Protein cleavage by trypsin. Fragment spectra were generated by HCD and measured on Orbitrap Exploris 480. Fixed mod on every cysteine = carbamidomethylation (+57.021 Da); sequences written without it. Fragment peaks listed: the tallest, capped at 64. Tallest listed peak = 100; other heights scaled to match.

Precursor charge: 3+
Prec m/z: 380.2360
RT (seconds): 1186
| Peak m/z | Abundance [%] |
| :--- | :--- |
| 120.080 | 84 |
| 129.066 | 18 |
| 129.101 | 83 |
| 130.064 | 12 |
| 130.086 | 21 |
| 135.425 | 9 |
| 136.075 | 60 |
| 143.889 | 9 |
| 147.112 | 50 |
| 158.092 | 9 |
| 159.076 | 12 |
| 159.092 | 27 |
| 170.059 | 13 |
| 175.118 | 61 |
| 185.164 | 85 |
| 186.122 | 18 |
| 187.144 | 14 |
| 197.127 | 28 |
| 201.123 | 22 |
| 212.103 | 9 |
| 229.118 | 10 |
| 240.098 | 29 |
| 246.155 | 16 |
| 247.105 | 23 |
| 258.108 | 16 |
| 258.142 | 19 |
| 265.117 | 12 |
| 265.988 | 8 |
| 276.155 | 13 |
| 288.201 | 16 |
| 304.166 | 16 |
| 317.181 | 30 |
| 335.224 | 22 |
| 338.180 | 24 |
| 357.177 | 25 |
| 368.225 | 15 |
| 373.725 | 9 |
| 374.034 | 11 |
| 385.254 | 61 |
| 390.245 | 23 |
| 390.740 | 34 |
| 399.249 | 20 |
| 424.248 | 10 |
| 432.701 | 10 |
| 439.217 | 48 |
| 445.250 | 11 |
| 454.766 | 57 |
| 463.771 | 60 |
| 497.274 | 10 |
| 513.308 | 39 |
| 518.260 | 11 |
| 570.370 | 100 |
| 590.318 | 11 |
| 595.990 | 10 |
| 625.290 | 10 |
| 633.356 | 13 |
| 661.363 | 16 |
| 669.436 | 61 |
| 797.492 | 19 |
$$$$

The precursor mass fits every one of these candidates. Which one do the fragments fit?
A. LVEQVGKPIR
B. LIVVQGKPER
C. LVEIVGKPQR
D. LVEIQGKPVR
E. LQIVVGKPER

It is A, LVEQVGKPIR.

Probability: 99%
Annotated peaks: y1-NH3 158.092; y1 175.118; a2 185.164; internal GK 186.122; internal VE-CO 201.123; internal VE 229.118; internal EQ-H2O 240.098; internal EQ 258.108; y2 288.201; y6++ 335.224; internal VEQ 357.177; y3-NH3 368.225; y3 385.254; y7-NH3++ 390.740; y7++ 399.249; y8-H2O++ 454.766; y8++ 463.771; y9++ 513.308; y5 570.370; y6 669.436; y7 797.492